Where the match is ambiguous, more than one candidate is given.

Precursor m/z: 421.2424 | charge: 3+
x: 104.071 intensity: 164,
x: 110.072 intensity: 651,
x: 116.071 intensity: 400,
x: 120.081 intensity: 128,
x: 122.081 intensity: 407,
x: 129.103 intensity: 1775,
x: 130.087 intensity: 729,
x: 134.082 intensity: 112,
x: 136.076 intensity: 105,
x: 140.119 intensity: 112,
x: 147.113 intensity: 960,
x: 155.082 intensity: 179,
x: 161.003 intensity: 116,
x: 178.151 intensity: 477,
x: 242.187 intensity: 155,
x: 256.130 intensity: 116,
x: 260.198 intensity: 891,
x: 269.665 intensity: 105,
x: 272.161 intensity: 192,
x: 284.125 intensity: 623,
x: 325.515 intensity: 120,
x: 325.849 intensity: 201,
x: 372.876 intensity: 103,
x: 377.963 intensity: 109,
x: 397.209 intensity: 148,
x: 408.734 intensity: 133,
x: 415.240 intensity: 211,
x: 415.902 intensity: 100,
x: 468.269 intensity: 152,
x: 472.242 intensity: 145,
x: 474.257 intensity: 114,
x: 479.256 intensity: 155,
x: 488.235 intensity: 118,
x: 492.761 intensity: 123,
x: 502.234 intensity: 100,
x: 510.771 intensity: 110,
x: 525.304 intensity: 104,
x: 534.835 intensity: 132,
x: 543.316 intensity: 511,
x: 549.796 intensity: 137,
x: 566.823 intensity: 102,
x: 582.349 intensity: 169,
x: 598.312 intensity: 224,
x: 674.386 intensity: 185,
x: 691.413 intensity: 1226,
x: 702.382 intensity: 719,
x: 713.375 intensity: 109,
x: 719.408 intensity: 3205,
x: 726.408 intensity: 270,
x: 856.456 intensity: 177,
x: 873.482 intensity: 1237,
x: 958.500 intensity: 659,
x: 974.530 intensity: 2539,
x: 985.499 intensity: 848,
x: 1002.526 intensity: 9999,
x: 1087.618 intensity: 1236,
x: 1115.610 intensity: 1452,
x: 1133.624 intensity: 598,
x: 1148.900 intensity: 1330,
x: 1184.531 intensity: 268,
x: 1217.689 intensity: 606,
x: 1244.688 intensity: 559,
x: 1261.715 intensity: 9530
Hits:
- RRATPHPGELK (confidence 0.99)
Modified residues: none
Elemental formula: C54H92N20O15
Theoretical neutral mass: 1260.7051 Da
Precursor error: +0.2 ppm
Intensity explained: 82%
Source protein: Leucine-rich repeat-containing protein 1 (LRRC1, Q9BTT6)
Species: Homo sapiens
Precursor neutral mass: 1260.705 Da
What each peak is:
immonium H: 110.072
y1-H2O: 129.103
y1-NH3: 130.087
y1: 147.113
int(PG): 155.082
y2-H2O: 242.187
y2: 260.198
y5++: 272.161
int(PGE): 284.125
int(PGEL): 397.209
b7++: 408.734
precursor-H2O+++: 415.240
b4-NH3: 468.269
b9-H2O++: 492.761
y5-H2O: 525.304
y5: 543.316
b10-NH3++: 549.796
b5: 582.349
a6: 691.413
b6-NH3: 702.382
b6: 719.408
b8-NH3: 856.456
b8: 873.482
a9: 974.530
b9-NH3: 985.499
b9: 1002.526
a10: 1087.618
b10: 1115.610
precursor: 1261.715

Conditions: Source organism: Homo sapiens. The sample: strain: HCT116; material: colon cancer cells. The peptides under study were measured in the absence of a protease digestion step. Spectra were acquired on Orbitrap Fusion Lumos.